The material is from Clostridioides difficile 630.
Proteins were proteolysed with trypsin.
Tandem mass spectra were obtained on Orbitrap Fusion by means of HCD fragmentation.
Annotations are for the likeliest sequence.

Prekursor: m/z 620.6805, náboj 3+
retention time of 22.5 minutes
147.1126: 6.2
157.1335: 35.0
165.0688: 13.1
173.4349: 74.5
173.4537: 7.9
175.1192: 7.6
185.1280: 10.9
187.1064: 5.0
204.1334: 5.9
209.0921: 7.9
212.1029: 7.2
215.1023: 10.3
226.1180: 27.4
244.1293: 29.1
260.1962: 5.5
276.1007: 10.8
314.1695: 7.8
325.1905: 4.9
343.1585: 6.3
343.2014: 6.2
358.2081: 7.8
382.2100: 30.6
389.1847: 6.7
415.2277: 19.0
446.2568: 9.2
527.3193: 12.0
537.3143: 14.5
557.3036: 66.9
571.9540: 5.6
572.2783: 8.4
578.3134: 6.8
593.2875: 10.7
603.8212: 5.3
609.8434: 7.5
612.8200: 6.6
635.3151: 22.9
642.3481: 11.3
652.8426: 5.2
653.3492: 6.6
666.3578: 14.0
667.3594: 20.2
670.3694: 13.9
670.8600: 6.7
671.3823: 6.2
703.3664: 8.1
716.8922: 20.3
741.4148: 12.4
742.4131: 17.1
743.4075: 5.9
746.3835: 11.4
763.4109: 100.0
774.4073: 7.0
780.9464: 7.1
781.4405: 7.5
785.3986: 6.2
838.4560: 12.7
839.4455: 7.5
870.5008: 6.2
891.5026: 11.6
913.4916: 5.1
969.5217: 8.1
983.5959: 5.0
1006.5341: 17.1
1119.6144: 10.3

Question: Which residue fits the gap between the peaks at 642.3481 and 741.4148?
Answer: Gap: 99.0667 | Match: valine (V) | Residue mass: 99.0684

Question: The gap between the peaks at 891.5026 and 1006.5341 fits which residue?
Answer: The interval measures 115.0315 and matches aspartate (D), residue mass 115.0269.

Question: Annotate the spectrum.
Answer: 147.1126 -> y(1), 157.1335 -> a(2), 185.1280 -> b(2), 187.1064 -> internal VD-CO, 215.1023 -> internal VD, 244.1293 -> internal DK, 314.1695 -> internal VDV, 382.2100 -> y(6)++, 446.2568 -> y(7)++, 527.3193 -> b(5), 537.3143 -> y(4), 609.8434 -> y(10)++, 642.3481 -> b(6), 653.3492 -> b(12)-H2O++, 666.3578 -> y(5), 667.3594 -> y(11)++, 716.8922 -> y(12)++, 741.4148 -> b(7), 746.3835 -> y(6)-NH3, 763.4109 -> y(6), 780.9464 -> y(13)++, 838.4560 -> y(14)++, 891.5026 -> y(7), 969.5217 -> b(9), 1006.5341 -> y(8), 1119.6144 -> y(9)

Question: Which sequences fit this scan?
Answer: ALDKVDVLDKPEAYRK
Certainty: very high